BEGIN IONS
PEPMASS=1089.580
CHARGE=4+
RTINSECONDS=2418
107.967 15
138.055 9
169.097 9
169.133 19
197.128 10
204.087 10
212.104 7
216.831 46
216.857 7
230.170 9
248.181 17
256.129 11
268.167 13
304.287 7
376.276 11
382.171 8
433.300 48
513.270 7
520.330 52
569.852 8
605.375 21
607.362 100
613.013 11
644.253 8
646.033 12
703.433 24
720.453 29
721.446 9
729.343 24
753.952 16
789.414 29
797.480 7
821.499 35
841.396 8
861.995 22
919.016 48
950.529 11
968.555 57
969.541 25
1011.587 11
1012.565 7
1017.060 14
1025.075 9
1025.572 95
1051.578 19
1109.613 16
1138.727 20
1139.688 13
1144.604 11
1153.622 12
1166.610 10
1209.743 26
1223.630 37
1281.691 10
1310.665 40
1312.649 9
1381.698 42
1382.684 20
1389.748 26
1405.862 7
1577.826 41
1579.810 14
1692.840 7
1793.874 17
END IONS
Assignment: TK(+229.16)HVSSVAVAPVTSENVNPASSGITDPVASGDTETLSSGK(+229.16) - 90%
Chemical formula: C179[13C]8H310N48[15N]2O68
Calculated mass: 4354.2546 Da
Matched intensity: 73%
Backbone bonds with an ion: 24 of 39
From protein: G protein-regulated inducer of neurite outgrowth 1 (Gprin1, A0A8I6AJM0)
Taxon: Rattus norvegicus
Labelled peaks: y1 +K(+229.16) = 376.276 | y2 +G = 433.300 | y3 +S = 520.330 | y4 +S = 607.362 | y5 +L = 720.453 | y6 +T = 821.499 | y7 +E = 950.529 | y8 +T = 1051.578 | y9 +D = 1166.610 | y10 +G = 1223.630 | y11 +S = 1310.665 | y12 +A = 1381.698 | y14 +PV = 1577.826 | y14++ = 789.414 | y15 +D = 1692.840 | y16 +T = 1793.874 | b7 = 968.555 | b9++ +AV = 569.852 | b12 +APV = 1405.862 | b12++ = 703.433 | b13++ +T = 753.952 | b15++ +SE = 861.995 | b16++ +N = 919.016 | b16+++ = 613.013 | b17+++ +V = 646.033 | b18++ +N = 1025.572 | b20++ +PA = 1109.613 | b24++ = 1281.691 | b26++ +TD = 1389.748 | b18-NH3++ = 1017.060 | b21-NH3++ = 1144.604 | AP internal = 169.097 | PV-CO internal = 169.133 | PV internal = 197.128 | NP internal = 212.104 | PAS internal = 256.129 | VAP internal = 268.167 | PASSGI internal = 513.270 | tag ion = 230.170

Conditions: Organism of origin: Rattus norvegicus. The proteins had been digested by trypsin. Mass spectrometer: Q Exactive HF. Fragmentation method: HCD.